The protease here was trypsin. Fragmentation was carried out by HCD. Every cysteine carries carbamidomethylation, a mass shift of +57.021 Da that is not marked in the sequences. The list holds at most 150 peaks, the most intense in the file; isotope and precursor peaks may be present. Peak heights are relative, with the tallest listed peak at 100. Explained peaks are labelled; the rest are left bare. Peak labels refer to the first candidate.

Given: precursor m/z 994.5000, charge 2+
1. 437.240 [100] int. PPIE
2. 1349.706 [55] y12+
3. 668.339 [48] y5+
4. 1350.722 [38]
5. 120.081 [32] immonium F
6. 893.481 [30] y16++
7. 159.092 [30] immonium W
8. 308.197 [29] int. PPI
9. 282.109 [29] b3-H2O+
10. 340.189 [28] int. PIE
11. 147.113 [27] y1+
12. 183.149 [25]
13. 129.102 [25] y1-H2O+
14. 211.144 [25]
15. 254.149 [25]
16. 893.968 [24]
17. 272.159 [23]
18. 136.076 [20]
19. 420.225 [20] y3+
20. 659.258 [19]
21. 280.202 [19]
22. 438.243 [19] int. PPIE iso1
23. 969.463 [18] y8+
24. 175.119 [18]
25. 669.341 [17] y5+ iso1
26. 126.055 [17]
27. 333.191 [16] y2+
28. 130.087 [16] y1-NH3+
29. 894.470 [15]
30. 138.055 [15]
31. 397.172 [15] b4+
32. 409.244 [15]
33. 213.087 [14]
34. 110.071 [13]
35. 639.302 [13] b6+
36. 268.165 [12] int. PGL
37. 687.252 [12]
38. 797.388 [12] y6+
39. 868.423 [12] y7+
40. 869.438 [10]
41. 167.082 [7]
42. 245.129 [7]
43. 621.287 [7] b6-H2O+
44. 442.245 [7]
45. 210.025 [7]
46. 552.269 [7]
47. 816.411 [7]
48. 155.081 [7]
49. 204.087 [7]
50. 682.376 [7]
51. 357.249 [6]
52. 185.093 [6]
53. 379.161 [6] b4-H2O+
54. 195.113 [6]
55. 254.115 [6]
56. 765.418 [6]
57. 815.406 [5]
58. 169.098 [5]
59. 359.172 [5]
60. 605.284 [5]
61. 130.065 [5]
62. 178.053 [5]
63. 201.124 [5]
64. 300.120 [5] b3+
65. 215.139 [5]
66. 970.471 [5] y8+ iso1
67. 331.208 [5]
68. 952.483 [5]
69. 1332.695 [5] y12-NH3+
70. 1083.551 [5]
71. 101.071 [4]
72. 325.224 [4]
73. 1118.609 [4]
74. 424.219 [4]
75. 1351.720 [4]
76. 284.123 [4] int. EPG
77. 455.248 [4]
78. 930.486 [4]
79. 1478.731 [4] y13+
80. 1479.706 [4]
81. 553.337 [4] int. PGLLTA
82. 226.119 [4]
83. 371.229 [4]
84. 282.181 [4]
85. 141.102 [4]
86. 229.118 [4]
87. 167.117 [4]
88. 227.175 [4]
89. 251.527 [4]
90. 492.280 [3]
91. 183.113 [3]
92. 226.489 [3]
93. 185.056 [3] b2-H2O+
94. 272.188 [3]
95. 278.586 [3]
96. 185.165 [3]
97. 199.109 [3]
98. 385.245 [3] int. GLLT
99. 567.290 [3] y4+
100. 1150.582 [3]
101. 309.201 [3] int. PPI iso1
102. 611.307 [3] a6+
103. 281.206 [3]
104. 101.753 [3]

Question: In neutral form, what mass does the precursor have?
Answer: The m/z less the proton mass (1.00728), all multiplied by 2, is 1986.985 Da.

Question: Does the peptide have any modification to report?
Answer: None.

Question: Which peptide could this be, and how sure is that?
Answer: DSPPIEPGLLTAETFSWK 99%

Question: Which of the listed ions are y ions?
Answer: y1, y2, y3, y4, y5, y6, y7, y8, y12, y13 and y16.

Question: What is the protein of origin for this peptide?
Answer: Androglobin (ADGB, Q8N7X0), residues 703 to 720.

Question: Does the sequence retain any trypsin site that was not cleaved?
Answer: No missed sites.